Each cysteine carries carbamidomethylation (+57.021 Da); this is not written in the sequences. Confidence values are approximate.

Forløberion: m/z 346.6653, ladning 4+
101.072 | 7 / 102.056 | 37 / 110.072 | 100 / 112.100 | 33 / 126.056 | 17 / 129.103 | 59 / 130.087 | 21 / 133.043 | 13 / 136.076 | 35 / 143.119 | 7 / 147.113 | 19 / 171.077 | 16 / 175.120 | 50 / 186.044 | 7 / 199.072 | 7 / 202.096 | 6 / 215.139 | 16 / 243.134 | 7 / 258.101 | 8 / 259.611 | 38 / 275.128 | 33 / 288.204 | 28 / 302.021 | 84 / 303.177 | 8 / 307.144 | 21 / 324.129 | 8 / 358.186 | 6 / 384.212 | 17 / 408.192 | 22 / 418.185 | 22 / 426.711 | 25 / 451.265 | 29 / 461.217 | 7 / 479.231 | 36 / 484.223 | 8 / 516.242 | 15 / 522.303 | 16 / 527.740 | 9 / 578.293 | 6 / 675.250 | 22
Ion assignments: {"147.113": "y1+ +K", "307.144": "y2+ +C", "408.192": "y3+ +T", "479.231": "y4+ +A", "578.293": "y5+ +V", "358.186": "y6++ +H", "426.711": "y7++ +H", "484.223": "y8++ +D", "527.740": "y9++ +S", "243.134": "b2+ +LE", "129.103": "y1-H2O+", "130.087": "y1-NH3+", "461.217": "y4-H2O+", "215.139": "a2+", "102.056": "Imm-E", "110.072": "Imm-H", "133.043": "Imm-C(cam)"}
Candidate sequences:
  LESSDHHVATCK | high
Theoretical neutral mass: 1382.6249 Da; Precursor error: +5.2 ppm; Matched intensity: 45%; Bonds covered: 10 of 11; Organism: Mus musculus; Neutral mass: 1382.632 Da

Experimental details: The origin of the sample is Mus musculus. Experimental condition: strain: EL4; tumor type: T cell lymphoma; extract: membrane-enriched fraction. Proteolytic enzyme: trypsin. Precursors were fragmented using HCD; instrument: Q Exactive.